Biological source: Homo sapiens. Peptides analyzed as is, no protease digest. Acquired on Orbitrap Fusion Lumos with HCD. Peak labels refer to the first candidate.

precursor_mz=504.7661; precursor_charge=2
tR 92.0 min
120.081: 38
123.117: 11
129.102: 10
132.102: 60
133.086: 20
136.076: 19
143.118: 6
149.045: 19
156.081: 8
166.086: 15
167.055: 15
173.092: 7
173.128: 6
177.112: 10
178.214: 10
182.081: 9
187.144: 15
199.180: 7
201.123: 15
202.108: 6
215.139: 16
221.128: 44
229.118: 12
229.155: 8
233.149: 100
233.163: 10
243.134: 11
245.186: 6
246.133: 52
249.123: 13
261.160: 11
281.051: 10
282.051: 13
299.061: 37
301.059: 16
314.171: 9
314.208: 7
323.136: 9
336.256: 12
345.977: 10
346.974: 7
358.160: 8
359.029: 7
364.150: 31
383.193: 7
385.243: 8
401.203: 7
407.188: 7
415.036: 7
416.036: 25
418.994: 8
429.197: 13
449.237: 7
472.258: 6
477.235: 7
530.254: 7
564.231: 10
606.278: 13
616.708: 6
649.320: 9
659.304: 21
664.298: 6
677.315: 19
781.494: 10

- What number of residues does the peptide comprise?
  Peptide length = 9 residues.

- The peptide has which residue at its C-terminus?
  Leucine or isoleucine (L/I).

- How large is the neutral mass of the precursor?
  1007.518 Da, calculated as (m/z − 1.00728) × 2.

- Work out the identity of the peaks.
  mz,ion
132.102,y1+
233.149,y2+
249.123,b2+
364.150,b3+
477.235,b4+
606.278,b5+
677.315,b6+
215.139,y2-H2O+
314.208,y3-H2O+
385.243,y4-H2O+
659.304,b6-H2O+
221.128,a2+
449.237,a4+
649.320,a6+
314.171,internal-IEA
358.160,internal-DIE
401.203,internal-EAVT
429.197,internal-DIEA
120.081,F immonium

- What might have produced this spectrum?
  TFDIEAVTL (99%)

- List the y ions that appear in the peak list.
  y1 and y2.

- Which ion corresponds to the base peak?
  Ion: y2+. m/z: 233.149. Corresponds to the last 2 residues (TL), charge 1+.

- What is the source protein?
  Cytokine receptor-like factor 3 (CRLF3, Q8IUI8), residues 381 to 389.

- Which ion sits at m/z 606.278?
  Ion: b5+. m/z: 606.278. Corresponds to the first 5 residues (TFDIE), charge 1+.